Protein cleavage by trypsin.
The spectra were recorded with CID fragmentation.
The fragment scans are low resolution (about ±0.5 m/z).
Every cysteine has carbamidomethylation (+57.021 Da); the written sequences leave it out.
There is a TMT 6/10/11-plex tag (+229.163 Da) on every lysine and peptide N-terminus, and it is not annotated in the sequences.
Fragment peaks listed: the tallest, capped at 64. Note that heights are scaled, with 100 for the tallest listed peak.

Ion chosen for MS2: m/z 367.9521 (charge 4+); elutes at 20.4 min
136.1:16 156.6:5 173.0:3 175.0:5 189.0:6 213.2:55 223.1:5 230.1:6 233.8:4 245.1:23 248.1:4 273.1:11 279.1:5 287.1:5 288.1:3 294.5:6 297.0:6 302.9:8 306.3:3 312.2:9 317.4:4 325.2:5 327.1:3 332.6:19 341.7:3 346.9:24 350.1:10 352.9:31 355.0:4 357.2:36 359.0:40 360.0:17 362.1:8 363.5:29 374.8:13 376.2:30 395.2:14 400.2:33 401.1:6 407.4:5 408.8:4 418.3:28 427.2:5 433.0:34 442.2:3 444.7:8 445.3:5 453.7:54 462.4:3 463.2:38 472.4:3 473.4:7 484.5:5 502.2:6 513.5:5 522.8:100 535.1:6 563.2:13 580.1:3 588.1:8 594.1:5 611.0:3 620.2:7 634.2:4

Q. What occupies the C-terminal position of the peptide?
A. R, arginine.

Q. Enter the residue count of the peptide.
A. 11 residues in total.

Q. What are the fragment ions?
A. 136.1 [Y immonium]; 175.0 [y1]; 213.2 [y3(2+)]; 287.1 [b1]; 312.2 [y2]; 357.2 [y9(3+)]; 363.5 [prec-18(4+)]; 374.8 [y6(2+)]; 400.2 [b2]; 401.1 [b2 M+1]; 418.3 [y7(2+)]; 453.7 [y8(2+)]; 522.8 [b8(2+)]; 563.2 [b3]; 634.2 [b4]

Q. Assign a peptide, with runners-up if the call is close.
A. GLYASHADLHR
Probability: 0.99
Could also be: none in contention

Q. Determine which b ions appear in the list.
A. b1, b2, b3, b4 and b8.

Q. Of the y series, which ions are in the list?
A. y1, y2, y3, y6, y7, y8 and y9.